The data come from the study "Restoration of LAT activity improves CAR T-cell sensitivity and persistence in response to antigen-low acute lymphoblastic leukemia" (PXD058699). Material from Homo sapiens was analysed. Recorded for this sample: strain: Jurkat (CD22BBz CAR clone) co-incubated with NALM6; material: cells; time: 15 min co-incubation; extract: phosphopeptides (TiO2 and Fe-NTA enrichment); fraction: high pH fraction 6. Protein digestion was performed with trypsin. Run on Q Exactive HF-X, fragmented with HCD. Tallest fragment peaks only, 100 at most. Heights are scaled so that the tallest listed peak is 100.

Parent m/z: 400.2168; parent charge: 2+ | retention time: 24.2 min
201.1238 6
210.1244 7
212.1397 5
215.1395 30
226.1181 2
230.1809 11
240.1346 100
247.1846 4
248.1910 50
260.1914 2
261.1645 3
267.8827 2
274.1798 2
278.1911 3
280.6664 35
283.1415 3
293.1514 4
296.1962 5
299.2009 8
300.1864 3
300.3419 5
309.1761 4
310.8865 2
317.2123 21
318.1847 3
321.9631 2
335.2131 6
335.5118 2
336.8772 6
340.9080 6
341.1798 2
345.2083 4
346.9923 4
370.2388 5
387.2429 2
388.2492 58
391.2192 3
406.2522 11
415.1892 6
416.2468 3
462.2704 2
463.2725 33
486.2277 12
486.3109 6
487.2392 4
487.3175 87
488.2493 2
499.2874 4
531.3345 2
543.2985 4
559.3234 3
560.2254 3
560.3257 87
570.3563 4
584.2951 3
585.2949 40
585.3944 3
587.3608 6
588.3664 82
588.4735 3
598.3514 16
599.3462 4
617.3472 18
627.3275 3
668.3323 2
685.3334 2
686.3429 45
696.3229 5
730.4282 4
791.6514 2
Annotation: 248.1910 = y2 +PK(+4.03), 415.1892 = y3 +S(+79.97), 486.2277 = y4 +A, 585.2949 = y5 +V, 293.1514 = y5^2+, 686.3429 = y6 +T, 215.1395 = b2 +LT, 230.1809 = y2-H2O, 317.2123 = y3-H3PO4, 388.2492 = y4-H3PO4, 487.3175 = y5-H3PO4, 588.3664 = y6-H3PO4, 668.3323 = y6-H2O, 296.1962 = b3-H2O, 201.1238 = TV internal
Plausible peptides:
1. LTVAS(+79.97)PK(+4.03) 99%
Modified residues: phosphorylation on S5 and a SILAC label on K7
Formula: C32H55[2H]4N8O13P
Monoisotopic mass: 798.4190 Da
Share of listed intensity explained: 49%
Backbone bonds with an ion: 5 of 6
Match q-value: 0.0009
Protein match: Ankyrin repeat domain-containing protein 17 (ANKRD17, O75179)
Taxon: Homo sapiens
Measured neutral mass: 798.419 Da